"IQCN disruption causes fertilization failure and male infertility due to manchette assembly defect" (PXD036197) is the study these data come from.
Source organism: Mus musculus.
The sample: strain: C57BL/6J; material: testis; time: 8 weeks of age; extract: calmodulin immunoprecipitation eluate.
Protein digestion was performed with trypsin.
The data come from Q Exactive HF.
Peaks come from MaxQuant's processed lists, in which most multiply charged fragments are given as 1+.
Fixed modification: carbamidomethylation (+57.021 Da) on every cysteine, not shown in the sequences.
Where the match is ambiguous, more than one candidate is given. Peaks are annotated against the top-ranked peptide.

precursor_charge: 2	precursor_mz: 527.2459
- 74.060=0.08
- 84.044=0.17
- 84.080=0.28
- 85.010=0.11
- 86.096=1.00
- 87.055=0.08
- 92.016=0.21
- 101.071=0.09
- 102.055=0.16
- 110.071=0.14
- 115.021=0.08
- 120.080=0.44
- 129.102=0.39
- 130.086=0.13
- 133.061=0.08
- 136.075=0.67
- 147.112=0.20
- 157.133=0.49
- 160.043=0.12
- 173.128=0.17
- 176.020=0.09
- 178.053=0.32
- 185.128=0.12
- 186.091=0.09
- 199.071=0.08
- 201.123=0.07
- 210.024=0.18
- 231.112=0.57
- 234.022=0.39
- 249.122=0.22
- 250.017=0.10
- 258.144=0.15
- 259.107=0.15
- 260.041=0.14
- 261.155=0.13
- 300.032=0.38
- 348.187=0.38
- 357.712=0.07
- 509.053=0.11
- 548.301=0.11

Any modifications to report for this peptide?
No reportable modification.

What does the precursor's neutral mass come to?
It comes to 1052.477 Da, via (m/z − 1.00728) × 2.

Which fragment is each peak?
y1: 147.112
y2: 261.155
y3: 348.187
y5: 548.301
y1-H2O: 129.102
y1-NH3: 130.086
b2-H2O: 259.107
a1: 102.055
a2: 249.122
Imm-E-H2O: 84.044
Imm-K-NH3: 84.080
Imm-L/I: 86.096
Imm-N: 87.055
Imm-F: 120.080

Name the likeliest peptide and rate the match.
1) EFDNSLSNK | 98%